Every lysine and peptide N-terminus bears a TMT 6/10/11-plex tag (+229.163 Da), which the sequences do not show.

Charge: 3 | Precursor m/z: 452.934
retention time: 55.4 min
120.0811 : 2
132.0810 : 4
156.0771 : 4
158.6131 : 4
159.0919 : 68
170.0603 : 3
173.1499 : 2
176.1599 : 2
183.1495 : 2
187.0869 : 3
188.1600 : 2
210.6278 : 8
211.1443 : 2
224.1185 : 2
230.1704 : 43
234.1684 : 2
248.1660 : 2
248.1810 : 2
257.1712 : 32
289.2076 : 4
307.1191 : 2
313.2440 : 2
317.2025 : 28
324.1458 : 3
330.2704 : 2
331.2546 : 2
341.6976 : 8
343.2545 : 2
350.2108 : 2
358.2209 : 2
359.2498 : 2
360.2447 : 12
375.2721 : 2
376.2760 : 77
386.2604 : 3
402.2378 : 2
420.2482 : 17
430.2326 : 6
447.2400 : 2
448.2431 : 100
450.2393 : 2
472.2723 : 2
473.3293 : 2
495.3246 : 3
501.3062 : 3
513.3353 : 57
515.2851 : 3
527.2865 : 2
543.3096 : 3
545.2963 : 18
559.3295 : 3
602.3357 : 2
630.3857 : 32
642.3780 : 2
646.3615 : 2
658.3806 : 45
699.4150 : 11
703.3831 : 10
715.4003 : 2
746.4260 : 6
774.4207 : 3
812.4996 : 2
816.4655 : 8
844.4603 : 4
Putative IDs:
  SMPLWHK - 99%
PTMs: only the fixed ones; Calculated mass: 1355.7790 Da; Share of listed intensity explained: 83%; Bonds covered: 6 of 6
Ion assignments: 159.0919 immonium W, 183.1495 int PL-CO, 211.1443 int PL, 230.1704 tag ion, 257.1712 y2++, 289.2076 a1, 317.2025 b1, 324.1458 int WH, 341.6976 y3-NH3++, 350.2108 y3++, 359.2498 y1-NH3, 376.2760 y1, 420.2482 a2, 430.2326 b2-H2O, 448.2431 b2, 495.3246 y2-H2O, 513.3353 y2, 527.2865 b3-H2O, 545.2963 b3, 630.3857 a4, 658.3806 b4, 699.4150 y3, 812.4996 y4, 816.4655 a5, 844.4603 b5

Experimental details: Taxonomy: Drosophila melanogaster. Sample details: run type: fraction series; strain: w1118; material: thorax (skeletal muscle), male; mixed conditions: age 1 week and 8 weeks; fraction: 15. The digestion used trypsin. Mass spectrometer: Orbitrap Fusion. Fragmentation method: HCD.